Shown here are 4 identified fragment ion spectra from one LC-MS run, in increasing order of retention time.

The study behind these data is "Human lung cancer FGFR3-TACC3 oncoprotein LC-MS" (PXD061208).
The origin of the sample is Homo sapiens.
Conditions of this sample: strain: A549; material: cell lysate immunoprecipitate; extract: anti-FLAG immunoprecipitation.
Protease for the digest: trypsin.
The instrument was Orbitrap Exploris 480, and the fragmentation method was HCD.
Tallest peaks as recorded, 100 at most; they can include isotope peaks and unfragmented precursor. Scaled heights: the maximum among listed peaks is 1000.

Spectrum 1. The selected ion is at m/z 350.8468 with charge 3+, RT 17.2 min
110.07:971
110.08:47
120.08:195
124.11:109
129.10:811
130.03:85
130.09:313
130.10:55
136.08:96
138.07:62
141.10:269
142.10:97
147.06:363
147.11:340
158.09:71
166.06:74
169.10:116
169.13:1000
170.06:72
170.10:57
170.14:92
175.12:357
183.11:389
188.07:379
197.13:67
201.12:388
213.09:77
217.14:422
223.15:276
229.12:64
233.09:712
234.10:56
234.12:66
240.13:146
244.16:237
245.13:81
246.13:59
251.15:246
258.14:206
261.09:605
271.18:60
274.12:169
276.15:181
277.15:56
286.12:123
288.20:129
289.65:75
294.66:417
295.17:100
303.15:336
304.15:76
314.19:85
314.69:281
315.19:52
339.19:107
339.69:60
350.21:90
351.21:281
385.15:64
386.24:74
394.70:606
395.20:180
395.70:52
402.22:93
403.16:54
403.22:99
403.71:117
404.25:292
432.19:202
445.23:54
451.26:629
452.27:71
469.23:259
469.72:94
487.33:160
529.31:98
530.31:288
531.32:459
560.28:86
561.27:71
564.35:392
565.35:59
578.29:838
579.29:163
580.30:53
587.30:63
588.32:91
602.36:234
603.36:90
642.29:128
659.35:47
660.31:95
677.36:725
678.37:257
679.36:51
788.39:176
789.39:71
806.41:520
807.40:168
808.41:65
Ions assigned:
- y1, 147.11
- y2, 276.15
- y3, 404.25
- y4, 578.29
- y4^2+, 289.65
- y5, 677.36
- y5^2+, 339.19
- y6, 806.41
- y6^2+, 403.71
- y7^2+, 469.23
- b2, 245.13
- y1-H2O, 129.10
- y1-NH3, 130.09
- y2-H2O, 258.14
- y3-H2O, 386.24
- y4-H2O, 560.28
- y4-NH3, 561.27
- y5-H2O, 659.35
- y6-H2O, 788.39
- y6-H2O^2+, 394.70
- a2, 217.14
- internal EVC[+71.0371]-H2O, 385.15
- internal VC[+71.0371]K, 402.22
- internal EVC[+71.0371], 403.16
- internal C[+71.0371]KE, 432.19
- y1-H2O isotope, 130.10
- y2 isotope, 277.15
- y5^2+ isotope, 339.69
- y6-H2O^2+ isotope, 395.20
- y6-H2O^2+ 2nd isotope, 395.70
- y7^2+ isotope, 469.72
- y4 isotope, 579.29
- y4 2nd isotope, 580.30
- y5 isotope, 678.37
- y5 2nd isotope, 679.36
- y6 isotope, 807.40
- y6 2nd isotope, 808.41
Peptide call: LMEVC[+71.0371]KEK
Match confidence: 0.90
Competing matches: none found

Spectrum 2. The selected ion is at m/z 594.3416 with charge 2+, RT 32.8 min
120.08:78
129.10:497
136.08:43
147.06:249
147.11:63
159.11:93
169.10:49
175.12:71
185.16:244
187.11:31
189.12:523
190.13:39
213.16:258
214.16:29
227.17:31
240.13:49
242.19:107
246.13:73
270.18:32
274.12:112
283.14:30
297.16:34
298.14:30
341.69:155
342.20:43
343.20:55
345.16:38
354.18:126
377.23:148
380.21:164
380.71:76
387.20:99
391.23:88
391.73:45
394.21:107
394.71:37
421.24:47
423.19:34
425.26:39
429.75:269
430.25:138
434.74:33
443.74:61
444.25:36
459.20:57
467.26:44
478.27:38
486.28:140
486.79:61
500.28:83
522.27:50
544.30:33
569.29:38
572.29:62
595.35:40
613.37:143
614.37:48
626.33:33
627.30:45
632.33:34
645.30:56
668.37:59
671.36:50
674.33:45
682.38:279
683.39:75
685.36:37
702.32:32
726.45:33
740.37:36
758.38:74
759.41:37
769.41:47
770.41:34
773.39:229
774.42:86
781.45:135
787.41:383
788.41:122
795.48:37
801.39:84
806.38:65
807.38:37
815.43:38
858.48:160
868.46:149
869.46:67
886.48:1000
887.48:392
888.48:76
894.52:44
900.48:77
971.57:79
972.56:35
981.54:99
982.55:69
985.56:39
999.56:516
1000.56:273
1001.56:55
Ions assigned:
- y2, 189.12
- b2, 242.19
- b7, 613.37
- b8, 787.41
- b8^2+, 394.21
- b9, 886.48
- b9^2+, 443.74
- b10, 999.56
- b10^2+, 500.28
- b8-H2O, 769.41
- b9-H2O, 868.46
- b9-H2O^2+, 434.74
- b10-H2O, 981.54
- a8, 759.41
- a9, 858.48
- a10, 971.57
- internal AC[+71.0371]V, 345.16
- internal C[+71.0371]VL, 387.20
- y2 isotope, 190.13
- b8^2+ isotope, 394.71
- b7 isotope, 614.37
- b8-H2O isotope, 770.41
- b8 isotope, 788.41
- b9-H2O isotope, 869.46
- b9 isotope, 887.48
- b9 2nd isotope, 888.48
- b10-H2O isotope, 982.55
- b10 isotope, 1000.56
Peptide call: IKSVGGAC[+71.0371]VLVA
Match confidence: 0.90
Competing matches: none found

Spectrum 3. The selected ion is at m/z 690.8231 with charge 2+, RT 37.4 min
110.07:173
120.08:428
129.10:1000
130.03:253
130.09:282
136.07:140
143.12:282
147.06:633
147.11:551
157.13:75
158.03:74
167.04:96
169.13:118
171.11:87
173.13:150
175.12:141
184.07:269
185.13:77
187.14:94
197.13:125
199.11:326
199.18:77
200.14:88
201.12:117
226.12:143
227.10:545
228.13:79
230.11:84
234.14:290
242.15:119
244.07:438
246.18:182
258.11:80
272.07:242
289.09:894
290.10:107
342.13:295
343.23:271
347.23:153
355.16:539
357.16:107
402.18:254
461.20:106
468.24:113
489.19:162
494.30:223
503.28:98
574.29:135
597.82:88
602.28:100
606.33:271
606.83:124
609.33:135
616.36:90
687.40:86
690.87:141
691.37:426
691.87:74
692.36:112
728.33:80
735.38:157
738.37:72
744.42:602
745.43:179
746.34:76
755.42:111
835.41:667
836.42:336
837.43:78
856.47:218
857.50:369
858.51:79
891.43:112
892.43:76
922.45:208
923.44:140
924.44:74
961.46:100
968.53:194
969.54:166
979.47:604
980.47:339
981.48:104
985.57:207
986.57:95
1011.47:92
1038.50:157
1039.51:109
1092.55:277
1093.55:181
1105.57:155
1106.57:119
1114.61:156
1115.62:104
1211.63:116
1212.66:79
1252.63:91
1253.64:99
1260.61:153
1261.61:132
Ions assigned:
- y1, 147.11
- y2, 234.14
- y3, 347.23
- y4, 494.30
- y6, 738.37
- y7, 835.41
- y8, 922.45
- y9, 979.47
- y10, 1092.55
- b2, 289.09
- b3, 402.18
- y1-H2O, 129.10
- y1-NH3, 130.09
- y9-H2O, 961.46
- b2-NH3, 272.07
- a1, 147.06
- internal PED, 342.13
- internal PEDF, 489.19
- internal PEDFL, 602.28
- imm(F), 120.08
- b2 isotope, 290.10
- y7 isotope, 836.42
- y8 isotope, 923.44
- y8 2nd isotope, 924.44
- y9 isotope, 980.47
- y9 2nd isotope, 981.48
- y10 isotope, 1093.55
Peptide call: C[+71.0371]NLGSPEDFLSK
Match confidence: 0.90
Competing matches: none found

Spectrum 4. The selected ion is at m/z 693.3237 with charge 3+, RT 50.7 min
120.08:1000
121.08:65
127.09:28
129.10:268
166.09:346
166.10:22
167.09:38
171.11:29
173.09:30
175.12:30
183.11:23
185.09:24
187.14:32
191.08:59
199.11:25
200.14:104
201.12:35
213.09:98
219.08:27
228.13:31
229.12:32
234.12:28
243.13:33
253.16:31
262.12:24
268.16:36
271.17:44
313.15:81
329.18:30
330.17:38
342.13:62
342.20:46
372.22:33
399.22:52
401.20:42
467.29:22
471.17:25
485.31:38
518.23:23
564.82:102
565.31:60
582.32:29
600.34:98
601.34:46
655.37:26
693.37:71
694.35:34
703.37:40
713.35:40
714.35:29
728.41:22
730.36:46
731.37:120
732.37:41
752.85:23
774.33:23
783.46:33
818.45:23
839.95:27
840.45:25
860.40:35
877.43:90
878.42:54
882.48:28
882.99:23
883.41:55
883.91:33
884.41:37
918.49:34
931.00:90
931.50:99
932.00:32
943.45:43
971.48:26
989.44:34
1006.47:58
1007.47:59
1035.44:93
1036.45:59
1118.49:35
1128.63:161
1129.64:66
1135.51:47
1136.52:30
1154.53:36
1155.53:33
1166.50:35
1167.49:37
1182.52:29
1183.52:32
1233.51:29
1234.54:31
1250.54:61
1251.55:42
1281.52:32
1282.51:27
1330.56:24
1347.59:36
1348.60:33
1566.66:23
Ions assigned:
- y1, 166.09
- y2, 313.15
- y5, 730.36
- y6, 877.43
- y7, 1006.47
- y8, 1135.51
- y9, 1250.54
- y10, 1347.59
- b2, 200.14
- b3, 271.17
- b4, 372.22
- b5, 485.31
- b6, 600.34
- b7, 731.37
- b9, 943.45
- b13^2+, 752.85
- b15^2+, 883.41
- y6-NH3, 860.40
- y7-NH3, 989.44
- y8-NH3, 1118.49
- y9-NH3, 1233.51
- y10-NH3, 1330.56
- b2-NH3, 183.11
- b3-H2O, 253.16
- b3-H2O^2+, 127.09
- b6-H2O, 582.32
- b11-H2O, 1183.52
- internal AT, 173.09
- internal PD-CO, 185.09
- internal LD-CO, 201.12
- internal PD, 213.09
- internal LD, 229.12
- internal FN-CO, 234.12
- internal FN, 262.12
- internal TLD, 330.17
- internal PDE, 342.13
- internal ATLD, 401.20
- internal PDEE, 471.17
- internal PDEEFR, 774.33
- imm(F), 120.08
- imm(F) isotope, 121.08
- y1 isotope, 167.09
- b6 isotope, 601.34
- b7 isotope, 732.37
- b15^2+ isotope, 883.91
- b15^2+ 2nd isotope, 884.41
- y7 isotope, 1007.47
- y8 isotope, 1136.52
- y9 isotope, 1251.55
- y10 isotope, 1348.60
Peptide call: AKATLDMPDEEFRFNFF
Match confidence: 0.99
Competing matches: none found